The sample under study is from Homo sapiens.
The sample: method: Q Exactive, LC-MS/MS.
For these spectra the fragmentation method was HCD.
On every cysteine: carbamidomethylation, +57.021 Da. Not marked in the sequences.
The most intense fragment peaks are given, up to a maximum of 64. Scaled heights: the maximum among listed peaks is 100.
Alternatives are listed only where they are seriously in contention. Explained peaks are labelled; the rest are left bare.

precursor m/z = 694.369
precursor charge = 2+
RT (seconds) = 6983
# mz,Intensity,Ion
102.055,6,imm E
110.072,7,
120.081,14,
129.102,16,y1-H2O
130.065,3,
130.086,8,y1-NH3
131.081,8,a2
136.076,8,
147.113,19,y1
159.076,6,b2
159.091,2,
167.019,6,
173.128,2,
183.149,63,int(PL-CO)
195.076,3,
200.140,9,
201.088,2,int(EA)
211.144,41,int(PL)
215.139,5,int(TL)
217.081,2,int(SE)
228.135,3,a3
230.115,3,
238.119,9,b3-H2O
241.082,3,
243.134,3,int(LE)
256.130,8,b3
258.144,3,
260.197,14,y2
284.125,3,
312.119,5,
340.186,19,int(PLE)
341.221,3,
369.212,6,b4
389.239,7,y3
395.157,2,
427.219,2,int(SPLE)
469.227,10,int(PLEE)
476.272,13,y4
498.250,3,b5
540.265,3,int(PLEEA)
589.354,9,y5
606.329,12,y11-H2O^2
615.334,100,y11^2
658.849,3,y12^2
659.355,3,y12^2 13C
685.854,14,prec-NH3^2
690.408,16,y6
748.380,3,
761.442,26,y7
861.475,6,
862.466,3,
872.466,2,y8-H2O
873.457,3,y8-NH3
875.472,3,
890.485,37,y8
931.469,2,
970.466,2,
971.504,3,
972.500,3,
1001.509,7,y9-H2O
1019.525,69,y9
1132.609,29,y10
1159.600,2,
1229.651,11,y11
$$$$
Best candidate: ASPLEEATLSELK 99%
PTMs: none | Theoretical neutral mass: 1386.7242 Da | Protein: ATP synthase peripheral stalk subunit OSCP, mitochondrial (ATP5PO, P48047) | Residues: 146-158 | Order not fixed by the main ion series: none